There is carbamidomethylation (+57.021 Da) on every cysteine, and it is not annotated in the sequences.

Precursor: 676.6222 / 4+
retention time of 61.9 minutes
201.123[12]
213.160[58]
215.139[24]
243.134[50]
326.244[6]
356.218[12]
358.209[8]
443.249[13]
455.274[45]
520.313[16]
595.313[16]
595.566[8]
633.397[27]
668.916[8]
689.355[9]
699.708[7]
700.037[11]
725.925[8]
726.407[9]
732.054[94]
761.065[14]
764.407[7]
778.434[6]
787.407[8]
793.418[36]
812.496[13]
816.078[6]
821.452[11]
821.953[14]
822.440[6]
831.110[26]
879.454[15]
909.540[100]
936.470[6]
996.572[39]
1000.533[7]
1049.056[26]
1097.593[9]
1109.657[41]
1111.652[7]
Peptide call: VIIPSPPKDDSPQLSEELRRAVEK
Posterior probability: 0.90
Chemical formula: C118H199N33O39; Error: -0.2 ppm; Bond coverage: 8 of 23; Source protein: Zinc finger protein 462 (ZNF462, Q96JM2); Location: 1743-1766; Taxon: Homo sapiens
Ions assigned: 732.054: y_19 3+; 213.160: b_2; 793.418: y_21 3+; 1049.056: y_18 2+; 831.110: y_22 3+; 595.313: y_21 4+; 821.953: y_14 2+ isotope; 761.065: y_20 3+; 821.452: y_14 2+; 700.037: y_18 3+ isotope; 1097.593: y_19 2+; 595.566: y_21 4+ isotope; 699.708: y_18 3+; 1000.533: y_17 2+; 936.470: y_16 2+; 326.244: b_3

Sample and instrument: Sample species: Homo sapiens. Recorded for this sample: strain: U2OS; treatment: untreated; time: 0 h; extract: His10-SUMO-2 conjugate purification (denaturing). Cleaved with trypsin. The method of fragmentation was HCD.